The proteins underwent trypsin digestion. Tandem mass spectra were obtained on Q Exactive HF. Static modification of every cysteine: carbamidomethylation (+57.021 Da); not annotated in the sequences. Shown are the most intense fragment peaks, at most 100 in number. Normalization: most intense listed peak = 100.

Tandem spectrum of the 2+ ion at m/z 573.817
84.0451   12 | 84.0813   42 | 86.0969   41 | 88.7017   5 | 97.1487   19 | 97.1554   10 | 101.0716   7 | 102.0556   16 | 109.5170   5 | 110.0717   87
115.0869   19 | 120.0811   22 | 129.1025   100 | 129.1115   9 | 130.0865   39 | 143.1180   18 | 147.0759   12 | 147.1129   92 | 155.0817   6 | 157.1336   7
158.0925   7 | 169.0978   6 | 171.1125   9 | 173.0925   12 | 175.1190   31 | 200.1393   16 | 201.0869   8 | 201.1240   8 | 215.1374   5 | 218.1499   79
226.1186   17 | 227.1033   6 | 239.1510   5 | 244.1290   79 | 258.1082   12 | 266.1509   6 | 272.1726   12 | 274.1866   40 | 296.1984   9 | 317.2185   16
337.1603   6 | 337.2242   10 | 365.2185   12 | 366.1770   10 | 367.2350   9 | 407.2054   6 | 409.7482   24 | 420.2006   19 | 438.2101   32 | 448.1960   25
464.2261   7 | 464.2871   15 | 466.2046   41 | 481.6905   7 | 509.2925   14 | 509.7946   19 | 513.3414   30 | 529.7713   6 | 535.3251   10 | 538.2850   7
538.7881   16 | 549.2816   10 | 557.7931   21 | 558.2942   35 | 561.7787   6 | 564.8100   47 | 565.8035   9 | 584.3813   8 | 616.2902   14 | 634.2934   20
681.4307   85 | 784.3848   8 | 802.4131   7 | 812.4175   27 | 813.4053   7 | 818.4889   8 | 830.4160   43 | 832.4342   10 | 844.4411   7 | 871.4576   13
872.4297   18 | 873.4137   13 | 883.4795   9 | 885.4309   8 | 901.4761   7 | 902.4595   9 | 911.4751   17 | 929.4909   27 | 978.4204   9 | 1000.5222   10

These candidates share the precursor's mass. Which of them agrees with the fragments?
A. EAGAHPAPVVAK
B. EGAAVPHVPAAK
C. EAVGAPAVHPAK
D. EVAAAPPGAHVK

Selected: A, EAGAHPAPVVAK. Matches (b and y ions) = 17 for A, 8 for B, 7 for C and 3 for D.

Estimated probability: 0.99
Fragment matches:
84.0451,immonium E-H2O
84.0813,immonium K-NH3
102.0556,a1
110.0717,immonium H
129.1025,y1-H2O
130.0865,y1-NH3
143.1180,internal VA-CO
147.1129,y1
169.0978,internal PA
171.1125,internal VA
173.0925,a2
200.1393,y2-H2O
201.0869,b2
201.1240,y2-NH3
218.1499,y2
258.1082,b3
266.1509,internal PAP
296.1984,internal PVV
317.2185,y3
337.1603,internal AGAH
365.2185,internal PAPV
366.1770,b8^2
367.2350,internal APVV
409.7482,y8^2
438.2101,a5
448.1960,b5-H2O
464.2871,internal PAPVV
466.2046,b5
509.2925,y11^2
513.3414,y5
535.3251,internal PAPVVA
564.8100,p-H2O^2
584.3813,y6
616.2902,b7-H2O
634.2934,b7
681.4307,y7
818.4889,y8
830.4160,b9
911.4751,b10-H2O
929.4909,b10
1000.5222,b11